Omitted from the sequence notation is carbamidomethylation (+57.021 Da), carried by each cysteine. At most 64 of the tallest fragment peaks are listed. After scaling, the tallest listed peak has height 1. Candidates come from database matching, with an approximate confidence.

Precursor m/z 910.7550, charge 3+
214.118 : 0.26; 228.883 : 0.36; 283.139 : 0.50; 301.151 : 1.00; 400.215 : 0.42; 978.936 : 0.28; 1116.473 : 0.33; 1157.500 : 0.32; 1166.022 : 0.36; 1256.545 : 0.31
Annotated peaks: y10 = 1157.500, y11 = 1256.545, y19 2+ = 978.936, y22 2+ = 1116.473, y23 2+ = 1166.022, b2 = 214.118, b3 = 301.151, b4 = 400.215, b3-H2O = 283.139
First choice: VNSVVSGMIEGDGTGAVWDHASGEEAR
Match confidence: strong
Competing matches: none
Elemental formula: C113H176N34O43S | Precursor mass error: +2.9 ppm | Explained intensity: 91% | Backbone bonds with an ion: 7 of 26 | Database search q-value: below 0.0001 | Source protein: DeHydrogenases, Short chain (CELE_R119.3, O61709) | Protein positions: 176-202 | Neutral mass: 2729.243 Da | Residues the ladder does not order: V1-N2, S6-M8, I9-A16, W18-R27

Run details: The biological source of the sample is Caenorhabditis elegans. The study asks how C. elegans encodes a learned salt concentration, and seeks neuronal targets of the kinase PKC-1. Neuron-specific proteins were biotinylated by pan-neuronal TurboID and enriched with streptavidin. Total and phosphopeptide profiles were then compared between pkc-1 loss-of-function mutants and worms expressing gain-of-function pkc-1 pan-neuronally, in triplicate. The digesting enzyme was trypsin. Fragmentation was carried out by HCD, with Q Exactive HF as the instrument.